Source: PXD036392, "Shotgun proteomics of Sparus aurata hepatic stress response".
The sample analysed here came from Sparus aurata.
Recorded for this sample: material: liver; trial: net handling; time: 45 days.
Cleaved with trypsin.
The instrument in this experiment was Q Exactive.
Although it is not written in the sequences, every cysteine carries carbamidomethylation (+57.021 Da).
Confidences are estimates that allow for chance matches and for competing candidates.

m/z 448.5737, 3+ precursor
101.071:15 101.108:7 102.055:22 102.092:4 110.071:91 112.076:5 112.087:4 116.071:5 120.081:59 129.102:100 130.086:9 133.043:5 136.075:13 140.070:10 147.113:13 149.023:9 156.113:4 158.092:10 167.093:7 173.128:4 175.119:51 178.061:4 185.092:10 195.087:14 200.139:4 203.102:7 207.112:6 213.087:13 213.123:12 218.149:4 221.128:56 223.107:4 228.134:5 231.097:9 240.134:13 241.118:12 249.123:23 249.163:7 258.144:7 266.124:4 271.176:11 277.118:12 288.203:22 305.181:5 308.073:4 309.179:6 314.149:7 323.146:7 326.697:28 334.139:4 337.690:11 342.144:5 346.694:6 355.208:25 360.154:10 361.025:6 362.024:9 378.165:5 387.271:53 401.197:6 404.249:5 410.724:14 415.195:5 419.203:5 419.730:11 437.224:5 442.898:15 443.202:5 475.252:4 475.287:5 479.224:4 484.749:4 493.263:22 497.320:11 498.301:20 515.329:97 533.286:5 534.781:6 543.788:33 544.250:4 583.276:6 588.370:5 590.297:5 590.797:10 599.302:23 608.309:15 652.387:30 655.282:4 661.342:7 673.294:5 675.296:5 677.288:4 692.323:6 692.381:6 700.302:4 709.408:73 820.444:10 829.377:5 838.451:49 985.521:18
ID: KETFEGHQVLR (confidence 0.99)
Chemical formula: C59H94N18O18; Calculated monoisotopic mass: 1342.6993 Da; Error: -0.1 ppm; Bond coverage: 10 of 10; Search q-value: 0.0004; Source protein: Carboxypeptidase A1 (CPA1, A0A671V294); Organism: Sparus aurata
Fragment annotation:
| m/z | ion |
|---|---|
| 515.329 | y4 |
| 110.071 | immonium H |
| 709.408 | y6 |
| 120.081 | immonium F |
| 221.128 | TF-CO internal |
| 387.271 | y3 |
| 175.119 | y1 |
| 838.451 | y7 |
| 543.788 | y9²⁺ |
| 652.387 | y5 |
| 326.697 | y5²⁺ |
| 355.208 | y6²⁺ |
| 599.302 | y10-H2O²⁺ |
| 249.123 | TF internal |
| 102.055 | immonium E |
| 288.203 | y2 |
| 493.263 | y8²⁺ |
| 498.301 | y4-NH3 |
| 985.521 | y8 |
| 101.071 | immonium Q |
| 608.309 | y10²⁺ |
| 442.898 | prec-NH3³⁺ |
| 410.724 | y7-H2O²⁺ |
| 195.087 | GH internal |
| 240.134 | b2-H2O |
| 213.087 | ET-H2O internal |
| 277.118 | FE internal |
| 241.118 | b2-NH3 |
| 271.176 | y2-NH3 |
| 497.320 | y4-H2O |
| 419.730 | y7²⁺ |
| 158.092 | y1-NH3 |
| 820.444 | y7-H2O |
| 360.154 | ETF-H2O internal |
| 231.097 | ET internal |
| 258.144 | b2 |
| 203.102 | ET-CO internal |
| 167.093 | GH-CO internal |
| 101.108 | a1 |
| 323.146 | GHQ internal |
| 346.694 | y6-NH3²⁺ |
| 534.781 | y9-H2O²⁺ |
| 692.381 | y6-NH3 |
| 692.323 | b6 |
| 675.296 | b6-NH3 |
| 829.377 | b7 |
| 415.195 | b7²⁺ |
| 228.134 | QV internal |
| 378.165 | ETF internal |
| 200.139 | QV-CO internal |
| 484.749 | y8-NH3²⁺ |
| 266.124 | HQ internal |
| 112.087 | immonium R-NH3 |
| 334.139 | FEG internal |
| 479.224 | b8²⁺ |